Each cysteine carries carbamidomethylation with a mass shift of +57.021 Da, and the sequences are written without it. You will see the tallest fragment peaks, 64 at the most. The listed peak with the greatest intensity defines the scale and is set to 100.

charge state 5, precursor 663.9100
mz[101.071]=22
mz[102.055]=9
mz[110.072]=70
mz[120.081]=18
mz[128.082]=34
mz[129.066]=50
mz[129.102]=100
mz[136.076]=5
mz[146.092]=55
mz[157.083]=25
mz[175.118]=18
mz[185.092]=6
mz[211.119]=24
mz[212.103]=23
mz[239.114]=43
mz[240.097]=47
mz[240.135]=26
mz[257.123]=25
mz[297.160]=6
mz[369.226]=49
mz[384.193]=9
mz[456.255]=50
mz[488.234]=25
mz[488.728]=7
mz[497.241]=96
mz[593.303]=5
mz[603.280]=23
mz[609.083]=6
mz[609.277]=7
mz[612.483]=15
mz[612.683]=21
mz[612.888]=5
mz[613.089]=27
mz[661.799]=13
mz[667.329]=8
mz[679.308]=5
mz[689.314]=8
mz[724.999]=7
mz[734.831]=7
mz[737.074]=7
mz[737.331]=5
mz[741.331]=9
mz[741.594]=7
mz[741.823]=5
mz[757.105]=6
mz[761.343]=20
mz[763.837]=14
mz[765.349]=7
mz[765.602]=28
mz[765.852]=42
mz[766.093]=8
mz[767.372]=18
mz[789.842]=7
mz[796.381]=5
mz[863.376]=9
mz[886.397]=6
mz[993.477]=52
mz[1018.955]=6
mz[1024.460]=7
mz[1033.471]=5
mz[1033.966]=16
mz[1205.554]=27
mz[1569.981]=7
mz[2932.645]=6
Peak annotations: 175.12 = y1 +R, 369.23 = y3 +PP, 456.26 = y4 +S, 297.16 = y5(2+) +H, 767.37 = y7 +SS, 384.19 = y7(2+), 993.48 = y9 +PE, 497.24 = y9(2+), 1205.55 = y11 +PD, 603.28 = y11(2+), 667.33 = y12(2+) +K, 488.23 = y13(3+) +E, 679.31 = y19(3+), 725.00 = y20(3+) +H, 612.48 = y28(5+), 257.12 = b2 +QQ, 886.40 = b8, 488.73 = y9-17(2+), 239.11 = b2-18, 240.10 = b2-17, 789.84 = b14-18(2+), 101.07 = a1, 129.07 = GA internal, 185.09 = SP internal, 212.10 = PN internal, 102.06 = imm(E), 110.07 = imm(H), 120.08 = imm(F), 612.68 = y28(5+) isotope, 612.89 = y28(5+) 2nd isotope
Peptide: QQPPNSFSQQHSETQGAEKPDPESSHSPPR via the M+1 peak, probability 85%
Modified residues: none
Molecular formula: C138H208N44O52
Calculated mass: 3313.4984 Da
Explained intensity: 58%
From protein: Ubiquinone biosynthesis protein COQ9, mitochondrial (COQ9, O75208)
Residues: 52-81
Species: Homo sapiens
Order not fixed by the main ion series: P3-S8, S12-A17, P20-D21, P22-E23

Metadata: Taxonomy: Homo sapiens. Recorded for this sample: material: breast tumor biopsy tissue; clinical group: breast adenocarcinoma. Proteins were proteolysed with trypsin. Acquired with HCD fragmentation.